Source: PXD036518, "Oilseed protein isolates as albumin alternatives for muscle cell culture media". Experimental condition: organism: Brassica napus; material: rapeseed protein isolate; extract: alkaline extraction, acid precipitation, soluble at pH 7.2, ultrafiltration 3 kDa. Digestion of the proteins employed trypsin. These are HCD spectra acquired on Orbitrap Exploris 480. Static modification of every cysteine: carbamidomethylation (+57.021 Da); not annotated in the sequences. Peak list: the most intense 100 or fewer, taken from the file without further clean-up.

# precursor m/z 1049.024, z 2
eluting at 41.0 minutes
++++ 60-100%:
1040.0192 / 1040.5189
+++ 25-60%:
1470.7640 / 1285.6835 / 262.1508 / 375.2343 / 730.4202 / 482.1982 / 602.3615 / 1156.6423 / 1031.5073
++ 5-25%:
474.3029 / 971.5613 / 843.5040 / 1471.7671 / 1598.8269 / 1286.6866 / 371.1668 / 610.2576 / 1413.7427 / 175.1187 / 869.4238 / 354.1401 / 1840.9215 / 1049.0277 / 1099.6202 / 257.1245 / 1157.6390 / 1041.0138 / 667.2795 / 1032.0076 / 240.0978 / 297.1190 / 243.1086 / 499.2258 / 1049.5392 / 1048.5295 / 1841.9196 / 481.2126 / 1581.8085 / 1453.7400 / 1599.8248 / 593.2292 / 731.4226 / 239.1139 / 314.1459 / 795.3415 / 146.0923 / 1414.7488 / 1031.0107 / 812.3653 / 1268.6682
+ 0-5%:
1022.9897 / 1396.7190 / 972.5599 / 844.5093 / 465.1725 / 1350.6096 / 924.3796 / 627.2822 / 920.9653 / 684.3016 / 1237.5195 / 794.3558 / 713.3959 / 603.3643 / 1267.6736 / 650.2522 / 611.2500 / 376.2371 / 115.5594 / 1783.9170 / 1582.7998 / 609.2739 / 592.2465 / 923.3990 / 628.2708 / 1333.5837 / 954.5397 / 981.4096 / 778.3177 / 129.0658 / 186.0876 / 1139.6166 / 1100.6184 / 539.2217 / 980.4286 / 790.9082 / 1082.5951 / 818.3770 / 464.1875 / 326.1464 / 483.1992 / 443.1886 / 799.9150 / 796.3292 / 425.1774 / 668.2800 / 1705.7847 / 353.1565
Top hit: QQGGQQGQQ[Deamidated]GQQLQQVISR
Posterior probability: 0.99
Theoretical neutral mass: 2096.0359 Da
Backbone bonds with an ion: 17 of 18
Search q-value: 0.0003
Source protein: (rape) hypothetical protein (DARMORV10_A01P18330.1, A0A816XTY0)
Location: 133-151
Marked peaks: 175.1187 [y1] | 186.0876 [int. QG] | 239.1139 [b2-H2O] | 240.0978 [b2-NH3] | 243.1086 [int. QGG] | 257.1245 [b2] | 262.1508 [y2] | 297.1190 [b3-NH3] | 314.1459 [b3] | 353.1565 [b4-H2O] | 354.1401 [b4-NH3] | 371.1668 [b4] | 375.2343 [y3] | 376.2371 [y3 isotope] | 443.1886 [int. QGQQ[Deamidated]] | 474.3029 [y4] | 481.2126 [b5-H2O] | 482.1982 [b5-NH3] | 483.1992 [b5-NH3 isotope] | 499.2258 [b5] | 602.3615 [y5] | 603.3643 [y5 isotope] | 609.2739 [b6-H2O] | 610.2576 [b6-NH3] | 627.2822 [b6] | 667.2795 [b7-NH3] | 668.2800 [b7-NH3 isotope] | 684.3016 [b7] | 713.3959 [y6-NH3] | 730.4202 [y6] | 731.4226 [y6 isotope] | 790.9082 [y14-H2O^2+] | 794.3558 [b8-H2O] | 795.3415 [b8-NH3] | 799.9150 [y14^2+] | 812.3653 [b8] | 843.5040 [y7] | 844.5093 [y7 isotope] | 920.9653 [y17^2+] | 923.3990 [b9-H2O] | 924.3796 [b9-NH3] | 954.5397 [y8-NH3] | 971.5613 [y8] | 972.5599 [y8 isotope] | 981.4096 [b10-NH3] | 1040.0192 [precursor-H2O^2+] | 1040.5189 [precursor-H2O^2+ isotope] | 1041.0138 [precursor-H2O^2+ 2nd isotope] | 1049.0277 [precursor^2+] | 1082.5951 [y9-NH3] | 1099.6202 [y9] | 1100.6184 [y9 isotope] | 1139.6166 [y10-NH3] | 1156.6423 [y10] | 1157.6390 [y10 isotope] | 1237.5195 [b12-NH3] | 1267.6736 [y11-H2O] | 1268.6682 [y11-NH3] | 1285.6835 [y11] | 1286.6866 [y11 isotope] | 1350.6096 [b13-NH3] | 1396.7190 [y12-NH3] | 1413.7427 [y12] | 1414.7488 [y12 isotope] | 1453.7400 [y13-NH3] | 1470.7640 [y13] | 1471.7671 [y13 isotope] | 1581.8085 [y14-NH3] | 1582.7998 [y14-NH3 isotope] | 1598.8269 [y14] | 1599.8248 [y14 isotope] | 1705.7847 [b16-NH3] | 1783.9170 [y16] | 1840.9215 [y17] | 1841.9196 [y17 isotope]